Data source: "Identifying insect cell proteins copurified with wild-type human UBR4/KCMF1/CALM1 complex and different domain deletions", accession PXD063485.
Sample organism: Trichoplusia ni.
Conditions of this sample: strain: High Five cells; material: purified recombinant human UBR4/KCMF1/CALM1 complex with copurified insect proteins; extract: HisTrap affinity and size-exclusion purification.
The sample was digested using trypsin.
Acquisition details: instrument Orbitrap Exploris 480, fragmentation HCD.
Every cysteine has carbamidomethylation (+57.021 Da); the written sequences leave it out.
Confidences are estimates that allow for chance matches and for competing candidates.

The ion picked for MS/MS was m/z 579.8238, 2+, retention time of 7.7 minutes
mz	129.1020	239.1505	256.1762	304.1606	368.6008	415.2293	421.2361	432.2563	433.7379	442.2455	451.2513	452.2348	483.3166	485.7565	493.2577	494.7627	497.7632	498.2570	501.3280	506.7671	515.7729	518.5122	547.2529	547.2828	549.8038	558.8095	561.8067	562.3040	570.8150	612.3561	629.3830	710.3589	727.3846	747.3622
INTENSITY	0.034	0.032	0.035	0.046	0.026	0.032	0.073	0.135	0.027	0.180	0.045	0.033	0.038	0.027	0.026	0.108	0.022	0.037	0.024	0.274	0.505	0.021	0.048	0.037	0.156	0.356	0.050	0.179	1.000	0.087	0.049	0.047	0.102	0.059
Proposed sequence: VRRAEDREK
Chance of being right: 0.90
Formula: C46H83N19O16
Theoretical neutral mass: 1157.6265 Da
Mass error: +5.6 ppm
Bonds covered: 7 of 8
Protein match: Dynactin subunit 1 (LOC113492373, A0A7E5VBP3)
Location: 231-239
Taxon: Trichoplusia ni
Precursor neutral mass: 1157.633 Da
Residues whose order the peaks leave open: V1-R2
Fragment assignments: 129.10 -> y1-H2O, 239.15 -> b2-NH3, 256.18 -> b2, 415.23 -> y3-NH3, 432.26 -> y3, 442.25 -> b7++, 452.23 -> y7++, 483.32 -> b4, 497.76 -> b8-H2O++, 498.26 -> b8-NH3++, 506.77 -> b8++, 547.28 -> y4, 570.82 -> parent-H2O++, 612.36 -> b5, 710.36 -> b6-NH3, 727.38 -> b6, 747.36 -> y6